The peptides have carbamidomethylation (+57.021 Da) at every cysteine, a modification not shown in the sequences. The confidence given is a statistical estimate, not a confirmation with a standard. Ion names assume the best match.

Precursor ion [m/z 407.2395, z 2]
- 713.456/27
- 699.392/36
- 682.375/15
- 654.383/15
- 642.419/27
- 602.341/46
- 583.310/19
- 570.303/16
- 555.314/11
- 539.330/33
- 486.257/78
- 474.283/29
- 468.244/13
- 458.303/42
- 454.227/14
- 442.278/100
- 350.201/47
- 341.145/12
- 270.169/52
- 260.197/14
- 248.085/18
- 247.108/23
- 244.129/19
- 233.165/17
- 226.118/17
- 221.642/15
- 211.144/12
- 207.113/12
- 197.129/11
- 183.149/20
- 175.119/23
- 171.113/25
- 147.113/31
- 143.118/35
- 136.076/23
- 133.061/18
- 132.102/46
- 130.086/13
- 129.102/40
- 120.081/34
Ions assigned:
y1	132.102
b2-H2O	226.118
b2	244.129
b4-H2O	468.244
b4	486.257
a5	555.314
b5	583.310
a6	654.383
b6	682.375
Assignment: KDEIPVL
Confidence in the match: high, 90%
Precursor mass error: +0.1 ppm
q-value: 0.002
Source protein: Elongation factor 2 (EFT1, P32324)
Position in protein: 293-299
Organism: Saccharomyces cerevisiae
Measured neutral mass: 812.464 Da
Termini: one end was not made by the enzyme

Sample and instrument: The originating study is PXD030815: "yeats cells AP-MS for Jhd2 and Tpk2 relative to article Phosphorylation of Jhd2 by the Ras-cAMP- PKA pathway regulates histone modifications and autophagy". Sample species: Saccharomyces cerevisiae. Recorded for this sample: material: affinity-purified protein complexes from cell lysate; medium: YPD rich medium; time: grown to OD600 1.0; extract: anti-FLAG or IgG bead affinity purification, on-bead trypsin digest. Protein cleavage by trypsin. Data were collected with HCD fragmentation on Q Exactive HF.